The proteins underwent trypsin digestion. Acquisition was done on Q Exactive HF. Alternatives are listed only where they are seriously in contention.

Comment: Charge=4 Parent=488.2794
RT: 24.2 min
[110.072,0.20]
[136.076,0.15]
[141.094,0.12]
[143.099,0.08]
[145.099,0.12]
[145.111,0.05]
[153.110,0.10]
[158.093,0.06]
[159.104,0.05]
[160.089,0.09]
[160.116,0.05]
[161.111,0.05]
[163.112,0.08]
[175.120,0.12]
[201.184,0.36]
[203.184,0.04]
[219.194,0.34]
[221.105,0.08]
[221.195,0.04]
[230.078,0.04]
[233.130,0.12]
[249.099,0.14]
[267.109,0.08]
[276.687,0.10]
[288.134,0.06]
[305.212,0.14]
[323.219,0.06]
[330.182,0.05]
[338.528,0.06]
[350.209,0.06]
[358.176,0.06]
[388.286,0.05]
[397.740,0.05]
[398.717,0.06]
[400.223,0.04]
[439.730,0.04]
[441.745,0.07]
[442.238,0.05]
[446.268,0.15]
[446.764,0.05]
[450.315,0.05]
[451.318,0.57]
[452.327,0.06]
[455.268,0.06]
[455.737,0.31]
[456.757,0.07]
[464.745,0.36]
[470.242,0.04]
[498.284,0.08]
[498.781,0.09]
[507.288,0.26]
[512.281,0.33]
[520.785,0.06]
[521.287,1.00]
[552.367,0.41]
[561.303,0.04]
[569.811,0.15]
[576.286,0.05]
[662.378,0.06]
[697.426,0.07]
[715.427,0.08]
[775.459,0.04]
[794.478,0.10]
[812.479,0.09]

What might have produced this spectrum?
EHK(+304.21)DNLPPYTK(+304.21)
Reliability: 0.99
Alternatives: none close

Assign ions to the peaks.
110.072 = imm(H), 136.076 = imm(Y), 230.078 = int DN, 249.099 = b2-H2O, 267.109 = b2, 276.687 = y2 2+, 305.212 = tag ion, 350.209 = b3 2+, 358.176 = int PPY, 397.740 = y4-H2O 2+, 398.717 = b4-H2O 2+, 446.268 = y5-H2O 2+, 446.764 = y5-NH3 2+, 451.318 = y1, 455.268 = y5 2+, 455.737 = b5-H2O 2+, 464.745 = b5 2+, 512.281 = b6-H2O 2+, 521.287 = b6 2+, 552.367 = y2, 561.303 = b7-NH3 2+, 569.811 = b7 2+, 662.378 = int K(+304.21)DN, 697.426 = y3-H2O, 715.427 = y3, 775.459 = int K(+304.21)DNL, 794.478 = y4-H2O, 812.479 = y4